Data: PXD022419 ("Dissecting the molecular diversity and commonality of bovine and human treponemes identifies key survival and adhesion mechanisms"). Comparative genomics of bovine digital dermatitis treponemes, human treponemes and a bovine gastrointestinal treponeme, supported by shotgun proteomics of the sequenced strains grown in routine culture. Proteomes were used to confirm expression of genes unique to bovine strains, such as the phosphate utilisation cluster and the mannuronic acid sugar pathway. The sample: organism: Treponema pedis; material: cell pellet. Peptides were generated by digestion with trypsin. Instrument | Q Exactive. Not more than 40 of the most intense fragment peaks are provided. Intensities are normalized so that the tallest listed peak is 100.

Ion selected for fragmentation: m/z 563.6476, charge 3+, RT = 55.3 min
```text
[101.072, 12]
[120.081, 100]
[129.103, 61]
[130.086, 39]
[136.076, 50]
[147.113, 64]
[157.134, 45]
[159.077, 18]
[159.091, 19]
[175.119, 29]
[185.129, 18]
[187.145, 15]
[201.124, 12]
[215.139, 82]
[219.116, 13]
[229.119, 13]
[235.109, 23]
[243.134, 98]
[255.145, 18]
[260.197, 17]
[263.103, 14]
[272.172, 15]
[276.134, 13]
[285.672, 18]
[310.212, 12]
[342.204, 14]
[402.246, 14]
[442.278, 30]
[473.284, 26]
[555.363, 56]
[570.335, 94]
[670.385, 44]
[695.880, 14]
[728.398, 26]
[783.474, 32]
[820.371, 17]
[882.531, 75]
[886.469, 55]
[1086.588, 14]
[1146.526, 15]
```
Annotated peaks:
y1: 175.12
y3: 402.25
y4: 473.28
y5: 570.34
y5++: 285.67
y7: 728.40
y9: 886.47
y11: 1086.59
b2: 215.14
b3-H2O: 310.21
a2: 187.15
imm. Q: 101.07
imm. F: 120.08
Interpretation: ITLFQSISAASPAVQR
Match probability: 0.90
PTMs: none; Chemical formula: C75H125N21O23; Calculated monoisotopic mass: 1687.9257 Da; Precursor error: -2.8 ppm; Explained intensity: 37%; Bonds covered: 8 of 15; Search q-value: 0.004; Order taken from the database: I1-T2, L3-Q5, S6-I7, S8-A9, A10-S11, V14-Q15
Probable second peptide in the scan: IEVIDLGIPR, charge 2, m/z 562.84; its peaks: b2 243.13, y2 272.17, b3 342.20, y4 442.28, y5 555.36, y6 670.39, y7 783.47